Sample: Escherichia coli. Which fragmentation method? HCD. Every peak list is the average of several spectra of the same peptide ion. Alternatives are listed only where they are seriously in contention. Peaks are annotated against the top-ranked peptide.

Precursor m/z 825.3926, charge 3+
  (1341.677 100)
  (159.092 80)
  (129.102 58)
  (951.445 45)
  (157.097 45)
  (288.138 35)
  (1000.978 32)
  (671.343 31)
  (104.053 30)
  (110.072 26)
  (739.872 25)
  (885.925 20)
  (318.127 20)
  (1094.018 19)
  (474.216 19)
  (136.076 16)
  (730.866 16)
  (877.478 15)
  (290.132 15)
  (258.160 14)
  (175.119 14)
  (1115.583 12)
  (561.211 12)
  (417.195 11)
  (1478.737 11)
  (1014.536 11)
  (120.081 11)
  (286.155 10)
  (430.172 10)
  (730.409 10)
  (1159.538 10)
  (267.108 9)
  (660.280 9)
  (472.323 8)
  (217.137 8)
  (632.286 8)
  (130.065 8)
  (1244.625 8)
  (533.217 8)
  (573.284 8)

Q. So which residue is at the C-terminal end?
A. Arginine, R.

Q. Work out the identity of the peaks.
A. y1 at 175.119; y4 at 472.323; y6 at 730.409; y7 at 877.478; y8 at 1014.536; y9 at 1115.583; y10 at 1244.625; y11 at 1341.677; y11²⁺ at 671.343; y12 at 1478.737; y12²⁺ at 739.872; y14²⁺ at 885.925; y15²⁺ at 951.445; y16²⁺ at 1000.978; y18²⁺ at 1159.538; b1 at 157.097; b2 at 288.138; b3 at 474.216; b4 at 573.284; y12-H2O²⁺ at 730.866; a1 at 129.102; internal-WV-CO at 258.160; internal-EH at 267.108; internal-WV at 286.155; internal-MW-CO at 290.132; internal-MW at 318.127; internal-MWV at 417.195; internal-YEH at 430.172; internal-MYEH at 561.211; Imm-M at 104.053; Imm-H at 110.072; Imm-F at 120.081; Imm-Y at 136.076; Imm-W at 159.092

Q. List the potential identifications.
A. [+43.0058]-IMWVMYEHPETHFEELALR
Chance of being right: 0.99